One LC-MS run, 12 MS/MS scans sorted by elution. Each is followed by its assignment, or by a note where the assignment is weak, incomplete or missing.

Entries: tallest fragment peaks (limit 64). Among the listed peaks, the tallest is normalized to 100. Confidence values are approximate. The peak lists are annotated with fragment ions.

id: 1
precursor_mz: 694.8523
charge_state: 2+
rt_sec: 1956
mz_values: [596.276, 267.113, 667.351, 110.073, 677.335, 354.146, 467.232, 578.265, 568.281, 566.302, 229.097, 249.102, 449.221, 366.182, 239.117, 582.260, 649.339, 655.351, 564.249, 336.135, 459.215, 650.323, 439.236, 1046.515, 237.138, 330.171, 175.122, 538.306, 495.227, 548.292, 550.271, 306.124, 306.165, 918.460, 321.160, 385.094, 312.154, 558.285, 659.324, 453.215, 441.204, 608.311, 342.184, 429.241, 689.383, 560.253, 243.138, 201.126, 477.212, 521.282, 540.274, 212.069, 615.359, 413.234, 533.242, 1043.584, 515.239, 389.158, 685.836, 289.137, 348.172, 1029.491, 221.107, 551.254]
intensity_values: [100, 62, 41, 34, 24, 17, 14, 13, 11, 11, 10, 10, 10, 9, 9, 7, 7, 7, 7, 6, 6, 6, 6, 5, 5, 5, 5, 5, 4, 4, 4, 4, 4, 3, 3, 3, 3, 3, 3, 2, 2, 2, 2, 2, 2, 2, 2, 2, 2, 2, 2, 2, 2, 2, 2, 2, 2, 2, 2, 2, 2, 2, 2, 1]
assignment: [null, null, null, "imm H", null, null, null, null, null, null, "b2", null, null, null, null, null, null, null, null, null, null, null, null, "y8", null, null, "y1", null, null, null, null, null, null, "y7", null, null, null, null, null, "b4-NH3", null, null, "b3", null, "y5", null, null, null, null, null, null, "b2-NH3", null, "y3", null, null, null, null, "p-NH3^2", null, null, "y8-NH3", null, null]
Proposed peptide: NNIQNDYLTHR via the M+1 peak
Probability: 75%

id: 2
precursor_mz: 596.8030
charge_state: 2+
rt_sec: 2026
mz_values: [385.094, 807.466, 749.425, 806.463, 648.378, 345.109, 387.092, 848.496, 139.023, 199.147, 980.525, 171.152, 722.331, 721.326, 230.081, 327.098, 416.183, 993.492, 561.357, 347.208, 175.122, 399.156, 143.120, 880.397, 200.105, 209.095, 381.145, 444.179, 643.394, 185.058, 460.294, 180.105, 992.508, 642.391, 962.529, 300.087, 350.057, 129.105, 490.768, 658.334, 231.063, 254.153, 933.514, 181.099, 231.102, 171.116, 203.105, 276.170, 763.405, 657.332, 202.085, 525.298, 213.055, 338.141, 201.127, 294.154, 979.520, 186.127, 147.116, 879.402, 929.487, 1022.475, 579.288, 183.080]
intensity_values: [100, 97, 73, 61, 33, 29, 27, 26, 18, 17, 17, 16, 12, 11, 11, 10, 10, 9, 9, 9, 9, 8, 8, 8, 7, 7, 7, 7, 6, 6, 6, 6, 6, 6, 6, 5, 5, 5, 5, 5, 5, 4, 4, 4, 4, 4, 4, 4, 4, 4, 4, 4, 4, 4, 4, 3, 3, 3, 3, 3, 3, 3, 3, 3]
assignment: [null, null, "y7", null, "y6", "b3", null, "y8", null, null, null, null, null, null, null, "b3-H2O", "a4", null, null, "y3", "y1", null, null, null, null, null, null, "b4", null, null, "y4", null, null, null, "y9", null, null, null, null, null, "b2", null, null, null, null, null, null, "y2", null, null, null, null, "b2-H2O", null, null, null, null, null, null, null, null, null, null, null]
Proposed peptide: DN[+0.9840]NVTSTIATR
Probability: 85%
Other possibilities: DNN[+0.9840]VTSTIATR 15%
The fragments leave the site open.

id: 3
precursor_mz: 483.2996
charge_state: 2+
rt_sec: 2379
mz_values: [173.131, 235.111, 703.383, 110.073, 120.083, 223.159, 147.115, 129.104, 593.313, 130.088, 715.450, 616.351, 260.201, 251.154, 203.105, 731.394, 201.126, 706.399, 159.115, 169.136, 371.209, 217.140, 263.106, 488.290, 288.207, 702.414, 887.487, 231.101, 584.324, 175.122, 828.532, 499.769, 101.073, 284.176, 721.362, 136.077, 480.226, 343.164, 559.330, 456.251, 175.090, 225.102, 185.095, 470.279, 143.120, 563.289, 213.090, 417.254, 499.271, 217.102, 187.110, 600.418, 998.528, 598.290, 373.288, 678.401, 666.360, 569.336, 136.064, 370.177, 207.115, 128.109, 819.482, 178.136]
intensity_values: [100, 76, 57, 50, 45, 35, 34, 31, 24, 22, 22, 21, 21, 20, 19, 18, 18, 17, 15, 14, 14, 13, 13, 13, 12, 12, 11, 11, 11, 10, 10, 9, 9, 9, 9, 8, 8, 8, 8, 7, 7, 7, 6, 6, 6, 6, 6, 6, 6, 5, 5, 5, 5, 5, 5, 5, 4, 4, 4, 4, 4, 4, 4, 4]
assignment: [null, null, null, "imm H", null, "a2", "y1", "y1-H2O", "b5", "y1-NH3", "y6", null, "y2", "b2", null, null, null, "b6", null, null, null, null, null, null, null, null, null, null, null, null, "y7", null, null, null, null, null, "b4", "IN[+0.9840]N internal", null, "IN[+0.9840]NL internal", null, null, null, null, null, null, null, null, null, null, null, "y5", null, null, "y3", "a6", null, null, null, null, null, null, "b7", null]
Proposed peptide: HIN[+0.9840]NLLLK
Probability: 90%
Other possibilities: HINN[+0.9840]LLLK 10%
The fragments leave the site open.

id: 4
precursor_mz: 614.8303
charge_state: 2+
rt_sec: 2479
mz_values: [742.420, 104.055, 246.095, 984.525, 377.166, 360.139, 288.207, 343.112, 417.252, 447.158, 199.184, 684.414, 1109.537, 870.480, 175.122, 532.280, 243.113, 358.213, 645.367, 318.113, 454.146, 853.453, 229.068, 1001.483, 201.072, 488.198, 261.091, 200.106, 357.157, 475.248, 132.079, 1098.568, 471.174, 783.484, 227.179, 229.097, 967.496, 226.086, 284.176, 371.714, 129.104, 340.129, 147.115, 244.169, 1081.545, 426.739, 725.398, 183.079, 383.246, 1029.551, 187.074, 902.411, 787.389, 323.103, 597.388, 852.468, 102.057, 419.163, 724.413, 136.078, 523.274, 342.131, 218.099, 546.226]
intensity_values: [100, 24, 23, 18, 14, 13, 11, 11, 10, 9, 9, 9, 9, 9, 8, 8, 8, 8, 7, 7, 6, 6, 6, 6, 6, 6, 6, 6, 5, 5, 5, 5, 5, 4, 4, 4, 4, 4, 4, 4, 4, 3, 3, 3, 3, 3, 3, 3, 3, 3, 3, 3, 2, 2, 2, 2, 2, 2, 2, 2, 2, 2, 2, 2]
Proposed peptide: not identified

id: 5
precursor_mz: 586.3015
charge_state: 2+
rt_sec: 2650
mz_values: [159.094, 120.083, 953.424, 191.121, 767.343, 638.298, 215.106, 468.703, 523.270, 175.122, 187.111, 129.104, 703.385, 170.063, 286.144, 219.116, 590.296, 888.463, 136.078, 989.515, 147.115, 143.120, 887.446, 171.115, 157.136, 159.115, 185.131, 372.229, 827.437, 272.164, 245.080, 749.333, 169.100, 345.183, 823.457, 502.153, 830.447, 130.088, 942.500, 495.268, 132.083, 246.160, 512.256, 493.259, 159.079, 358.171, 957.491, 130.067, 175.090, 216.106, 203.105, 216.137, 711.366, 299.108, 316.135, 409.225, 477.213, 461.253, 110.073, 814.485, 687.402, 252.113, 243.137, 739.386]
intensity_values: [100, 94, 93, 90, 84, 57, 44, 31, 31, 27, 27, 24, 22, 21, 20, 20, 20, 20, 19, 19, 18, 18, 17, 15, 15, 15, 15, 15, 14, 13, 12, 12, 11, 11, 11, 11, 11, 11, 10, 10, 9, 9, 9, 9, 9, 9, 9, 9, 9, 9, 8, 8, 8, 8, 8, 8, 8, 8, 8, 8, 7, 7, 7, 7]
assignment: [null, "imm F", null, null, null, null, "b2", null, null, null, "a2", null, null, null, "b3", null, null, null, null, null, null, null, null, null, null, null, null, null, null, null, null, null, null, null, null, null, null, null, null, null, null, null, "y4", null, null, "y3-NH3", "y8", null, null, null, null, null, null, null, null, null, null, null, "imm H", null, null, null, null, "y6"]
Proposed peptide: VDAFLNHQID
Probability: 50%

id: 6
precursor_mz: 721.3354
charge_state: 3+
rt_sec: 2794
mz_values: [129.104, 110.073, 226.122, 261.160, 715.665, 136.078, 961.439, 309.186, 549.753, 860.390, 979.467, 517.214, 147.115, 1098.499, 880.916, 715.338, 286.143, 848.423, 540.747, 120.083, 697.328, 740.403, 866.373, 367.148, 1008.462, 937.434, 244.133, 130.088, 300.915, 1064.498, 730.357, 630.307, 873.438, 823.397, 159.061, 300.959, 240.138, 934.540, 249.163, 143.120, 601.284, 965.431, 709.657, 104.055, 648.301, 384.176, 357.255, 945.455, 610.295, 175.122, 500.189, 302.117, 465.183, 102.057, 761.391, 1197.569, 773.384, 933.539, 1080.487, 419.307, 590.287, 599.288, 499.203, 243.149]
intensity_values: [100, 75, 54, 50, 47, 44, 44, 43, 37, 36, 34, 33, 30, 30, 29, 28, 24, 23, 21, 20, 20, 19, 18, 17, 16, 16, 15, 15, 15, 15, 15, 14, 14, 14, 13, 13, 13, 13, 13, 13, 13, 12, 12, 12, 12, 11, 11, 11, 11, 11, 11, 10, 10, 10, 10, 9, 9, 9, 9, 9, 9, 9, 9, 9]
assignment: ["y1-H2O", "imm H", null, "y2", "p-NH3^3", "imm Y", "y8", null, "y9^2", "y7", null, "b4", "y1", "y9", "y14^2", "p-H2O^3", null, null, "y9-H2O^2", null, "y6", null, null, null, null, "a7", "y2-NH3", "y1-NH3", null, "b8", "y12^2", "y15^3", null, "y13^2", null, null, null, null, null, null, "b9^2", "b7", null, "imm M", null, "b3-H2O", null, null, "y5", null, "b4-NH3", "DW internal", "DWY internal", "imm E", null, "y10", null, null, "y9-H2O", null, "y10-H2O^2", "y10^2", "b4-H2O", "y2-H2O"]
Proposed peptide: [+27.9949]-MNKDWYVVHTYSGYENK
Probability: 85%

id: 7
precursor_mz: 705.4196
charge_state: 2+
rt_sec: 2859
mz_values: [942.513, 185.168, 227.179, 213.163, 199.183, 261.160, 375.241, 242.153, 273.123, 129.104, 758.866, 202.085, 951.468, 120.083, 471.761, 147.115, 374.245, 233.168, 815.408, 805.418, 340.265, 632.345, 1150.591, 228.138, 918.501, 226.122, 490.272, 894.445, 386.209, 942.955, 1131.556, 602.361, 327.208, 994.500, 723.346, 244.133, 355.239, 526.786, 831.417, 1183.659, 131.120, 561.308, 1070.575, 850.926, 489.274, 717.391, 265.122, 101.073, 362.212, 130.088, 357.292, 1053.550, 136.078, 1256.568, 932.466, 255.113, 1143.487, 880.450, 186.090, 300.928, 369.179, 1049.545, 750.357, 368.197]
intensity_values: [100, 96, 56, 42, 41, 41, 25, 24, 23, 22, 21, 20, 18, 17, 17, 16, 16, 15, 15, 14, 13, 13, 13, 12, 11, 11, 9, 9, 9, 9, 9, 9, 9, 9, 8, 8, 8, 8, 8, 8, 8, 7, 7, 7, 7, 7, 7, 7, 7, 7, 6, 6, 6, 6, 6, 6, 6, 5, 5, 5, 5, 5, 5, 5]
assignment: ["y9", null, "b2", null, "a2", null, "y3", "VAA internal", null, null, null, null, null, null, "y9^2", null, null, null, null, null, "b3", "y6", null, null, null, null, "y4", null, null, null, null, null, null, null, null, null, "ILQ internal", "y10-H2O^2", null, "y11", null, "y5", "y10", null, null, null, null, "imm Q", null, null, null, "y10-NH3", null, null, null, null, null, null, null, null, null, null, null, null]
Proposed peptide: LILQPNVAAN[+0.9840]SIR
Probability: 99%

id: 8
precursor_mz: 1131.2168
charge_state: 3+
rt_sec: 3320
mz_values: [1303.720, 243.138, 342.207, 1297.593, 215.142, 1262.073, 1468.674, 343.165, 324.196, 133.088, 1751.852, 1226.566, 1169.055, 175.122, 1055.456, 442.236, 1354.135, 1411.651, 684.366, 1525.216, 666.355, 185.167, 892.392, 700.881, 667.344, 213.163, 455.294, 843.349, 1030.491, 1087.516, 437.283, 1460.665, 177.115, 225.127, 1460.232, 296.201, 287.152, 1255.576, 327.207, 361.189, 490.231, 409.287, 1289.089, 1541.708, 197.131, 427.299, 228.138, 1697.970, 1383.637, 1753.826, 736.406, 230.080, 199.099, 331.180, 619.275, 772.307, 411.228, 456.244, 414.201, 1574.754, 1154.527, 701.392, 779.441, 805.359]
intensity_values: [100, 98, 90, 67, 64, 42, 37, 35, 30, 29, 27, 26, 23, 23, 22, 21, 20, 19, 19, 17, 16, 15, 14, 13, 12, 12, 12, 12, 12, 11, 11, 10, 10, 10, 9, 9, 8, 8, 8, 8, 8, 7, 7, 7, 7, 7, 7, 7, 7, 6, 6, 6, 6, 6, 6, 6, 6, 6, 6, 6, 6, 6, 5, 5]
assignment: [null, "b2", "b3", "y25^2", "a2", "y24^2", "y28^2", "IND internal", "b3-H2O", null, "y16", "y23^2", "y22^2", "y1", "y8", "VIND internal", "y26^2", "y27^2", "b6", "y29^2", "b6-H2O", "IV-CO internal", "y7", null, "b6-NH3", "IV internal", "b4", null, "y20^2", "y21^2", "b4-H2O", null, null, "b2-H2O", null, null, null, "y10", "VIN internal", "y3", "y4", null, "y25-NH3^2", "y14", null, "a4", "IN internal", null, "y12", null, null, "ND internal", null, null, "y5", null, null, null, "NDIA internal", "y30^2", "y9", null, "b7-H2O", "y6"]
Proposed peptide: EIVINDIAADYNGGGHPLASGATVYSWEEADR via the M+1 peak
Probability: 99%

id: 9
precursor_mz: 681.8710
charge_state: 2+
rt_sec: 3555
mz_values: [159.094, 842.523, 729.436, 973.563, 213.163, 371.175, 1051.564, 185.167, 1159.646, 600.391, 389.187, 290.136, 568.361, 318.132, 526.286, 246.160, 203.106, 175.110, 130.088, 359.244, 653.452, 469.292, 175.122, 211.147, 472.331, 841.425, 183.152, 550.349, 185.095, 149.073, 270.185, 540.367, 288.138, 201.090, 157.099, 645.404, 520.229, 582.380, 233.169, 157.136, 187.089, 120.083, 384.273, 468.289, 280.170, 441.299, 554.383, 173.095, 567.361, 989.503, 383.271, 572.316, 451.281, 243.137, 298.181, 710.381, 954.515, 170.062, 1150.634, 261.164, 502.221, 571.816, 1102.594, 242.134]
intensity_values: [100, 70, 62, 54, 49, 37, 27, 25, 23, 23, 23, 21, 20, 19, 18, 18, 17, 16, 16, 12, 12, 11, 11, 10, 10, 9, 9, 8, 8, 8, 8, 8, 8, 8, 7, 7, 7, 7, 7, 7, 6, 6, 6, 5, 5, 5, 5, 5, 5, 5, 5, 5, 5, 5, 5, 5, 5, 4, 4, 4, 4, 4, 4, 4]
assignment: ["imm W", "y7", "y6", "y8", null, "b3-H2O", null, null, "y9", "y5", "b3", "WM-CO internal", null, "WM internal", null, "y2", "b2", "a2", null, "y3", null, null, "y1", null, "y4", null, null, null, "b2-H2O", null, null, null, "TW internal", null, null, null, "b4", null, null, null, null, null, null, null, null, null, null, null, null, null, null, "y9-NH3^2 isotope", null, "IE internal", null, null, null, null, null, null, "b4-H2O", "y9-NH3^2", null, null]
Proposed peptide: TTWMIEQIIAR via the M+1 peak
Probability: 90%

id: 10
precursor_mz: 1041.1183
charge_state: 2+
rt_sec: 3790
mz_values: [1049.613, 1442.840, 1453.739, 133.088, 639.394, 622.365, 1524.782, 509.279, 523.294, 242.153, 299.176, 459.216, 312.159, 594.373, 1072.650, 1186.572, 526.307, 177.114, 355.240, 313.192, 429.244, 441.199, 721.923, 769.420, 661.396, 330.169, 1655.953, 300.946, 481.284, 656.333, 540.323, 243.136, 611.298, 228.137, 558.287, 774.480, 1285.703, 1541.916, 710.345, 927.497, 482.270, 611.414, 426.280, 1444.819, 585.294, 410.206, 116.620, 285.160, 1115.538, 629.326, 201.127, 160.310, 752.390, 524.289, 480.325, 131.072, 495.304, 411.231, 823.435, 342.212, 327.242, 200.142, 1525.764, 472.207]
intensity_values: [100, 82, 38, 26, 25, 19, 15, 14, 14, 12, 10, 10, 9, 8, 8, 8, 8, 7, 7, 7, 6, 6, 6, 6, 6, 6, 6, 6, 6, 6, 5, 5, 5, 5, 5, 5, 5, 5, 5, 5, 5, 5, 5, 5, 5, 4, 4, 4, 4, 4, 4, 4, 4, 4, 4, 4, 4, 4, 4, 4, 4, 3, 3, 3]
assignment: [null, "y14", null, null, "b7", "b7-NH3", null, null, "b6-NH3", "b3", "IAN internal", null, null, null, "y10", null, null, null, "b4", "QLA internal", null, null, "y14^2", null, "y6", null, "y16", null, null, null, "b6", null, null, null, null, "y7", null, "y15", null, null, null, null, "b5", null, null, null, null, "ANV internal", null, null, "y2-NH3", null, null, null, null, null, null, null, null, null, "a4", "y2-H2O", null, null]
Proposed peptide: AGIIANVPSSVGQLLTTQLAK
Probability: 90%

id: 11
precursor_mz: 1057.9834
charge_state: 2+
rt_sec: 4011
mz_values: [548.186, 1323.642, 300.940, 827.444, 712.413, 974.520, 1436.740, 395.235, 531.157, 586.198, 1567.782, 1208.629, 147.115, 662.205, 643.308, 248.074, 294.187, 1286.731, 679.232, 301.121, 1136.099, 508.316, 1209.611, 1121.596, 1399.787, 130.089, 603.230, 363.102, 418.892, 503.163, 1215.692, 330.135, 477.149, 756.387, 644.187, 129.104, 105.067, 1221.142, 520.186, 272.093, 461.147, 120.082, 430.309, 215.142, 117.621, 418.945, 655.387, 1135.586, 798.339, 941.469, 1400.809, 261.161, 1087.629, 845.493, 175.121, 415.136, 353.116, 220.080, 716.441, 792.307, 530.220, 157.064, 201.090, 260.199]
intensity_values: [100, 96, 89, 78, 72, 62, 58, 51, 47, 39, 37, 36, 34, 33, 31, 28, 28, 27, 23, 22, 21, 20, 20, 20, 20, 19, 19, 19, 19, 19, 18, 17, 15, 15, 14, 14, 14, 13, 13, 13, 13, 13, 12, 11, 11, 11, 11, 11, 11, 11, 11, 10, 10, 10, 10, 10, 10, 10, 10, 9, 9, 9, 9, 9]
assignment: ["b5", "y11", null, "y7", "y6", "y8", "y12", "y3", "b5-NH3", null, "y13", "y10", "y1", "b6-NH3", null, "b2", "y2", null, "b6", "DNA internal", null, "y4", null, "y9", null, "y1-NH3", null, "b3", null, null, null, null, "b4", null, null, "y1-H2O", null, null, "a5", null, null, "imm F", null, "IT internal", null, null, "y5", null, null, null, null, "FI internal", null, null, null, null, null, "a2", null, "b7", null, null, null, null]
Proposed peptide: SC[+57.0215]DNAMIDSFFN[+0.9840]GFITFK
Probability: 90%

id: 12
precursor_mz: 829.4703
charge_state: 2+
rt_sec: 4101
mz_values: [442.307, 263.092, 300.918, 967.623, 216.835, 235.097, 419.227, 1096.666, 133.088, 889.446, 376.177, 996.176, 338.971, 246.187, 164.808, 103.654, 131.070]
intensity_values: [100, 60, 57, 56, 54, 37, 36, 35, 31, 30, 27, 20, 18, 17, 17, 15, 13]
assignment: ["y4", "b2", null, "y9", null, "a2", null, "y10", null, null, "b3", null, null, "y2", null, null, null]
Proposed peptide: MMIWEGIELIPVVK
Probability: 90%

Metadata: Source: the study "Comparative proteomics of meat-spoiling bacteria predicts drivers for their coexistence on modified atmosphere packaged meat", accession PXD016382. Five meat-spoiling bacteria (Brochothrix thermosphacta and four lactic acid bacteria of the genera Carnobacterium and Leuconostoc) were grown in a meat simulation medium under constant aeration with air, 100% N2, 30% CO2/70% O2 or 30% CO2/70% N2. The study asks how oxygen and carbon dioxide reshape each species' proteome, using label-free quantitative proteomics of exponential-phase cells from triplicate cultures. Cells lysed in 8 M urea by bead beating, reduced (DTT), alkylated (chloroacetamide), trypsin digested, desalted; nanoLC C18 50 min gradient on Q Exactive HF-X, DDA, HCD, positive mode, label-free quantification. Recorded for this sample: material: bacterial cells; medium: meat simulation medium; time: exponential growth phase. The digesting enzyme was trypsin. The spectra come from Q Exactive HF-X, and fragmentation was by HCD.